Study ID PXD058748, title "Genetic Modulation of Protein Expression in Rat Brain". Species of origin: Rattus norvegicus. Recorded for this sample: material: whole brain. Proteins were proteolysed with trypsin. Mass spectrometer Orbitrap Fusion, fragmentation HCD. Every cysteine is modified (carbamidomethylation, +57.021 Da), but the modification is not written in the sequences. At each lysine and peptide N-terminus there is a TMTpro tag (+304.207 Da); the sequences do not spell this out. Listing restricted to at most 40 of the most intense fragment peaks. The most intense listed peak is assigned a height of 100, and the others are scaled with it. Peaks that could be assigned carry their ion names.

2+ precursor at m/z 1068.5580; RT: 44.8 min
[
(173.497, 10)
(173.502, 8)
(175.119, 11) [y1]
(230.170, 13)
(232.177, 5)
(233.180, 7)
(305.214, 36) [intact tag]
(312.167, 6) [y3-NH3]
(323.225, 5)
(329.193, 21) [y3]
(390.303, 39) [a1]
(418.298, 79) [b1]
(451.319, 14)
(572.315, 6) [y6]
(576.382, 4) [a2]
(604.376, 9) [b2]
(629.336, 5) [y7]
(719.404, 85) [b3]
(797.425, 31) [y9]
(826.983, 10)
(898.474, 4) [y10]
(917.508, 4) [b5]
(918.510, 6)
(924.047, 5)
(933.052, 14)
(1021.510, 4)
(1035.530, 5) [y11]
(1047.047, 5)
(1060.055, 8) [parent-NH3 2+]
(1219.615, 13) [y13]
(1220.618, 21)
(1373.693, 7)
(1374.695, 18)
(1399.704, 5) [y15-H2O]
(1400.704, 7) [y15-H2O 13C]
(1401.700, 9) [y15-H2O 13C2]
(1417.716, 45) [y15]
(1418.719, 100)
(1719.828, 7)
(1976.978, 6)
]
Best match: IWDPTPSHTPAGAATPGR (prob. 0.99)
PTMs: only the fixed ones; Elemental formula: C89[13C]7H147N25[15N]2O28; Error: -3.3 ppm; Matched intensity: 62%; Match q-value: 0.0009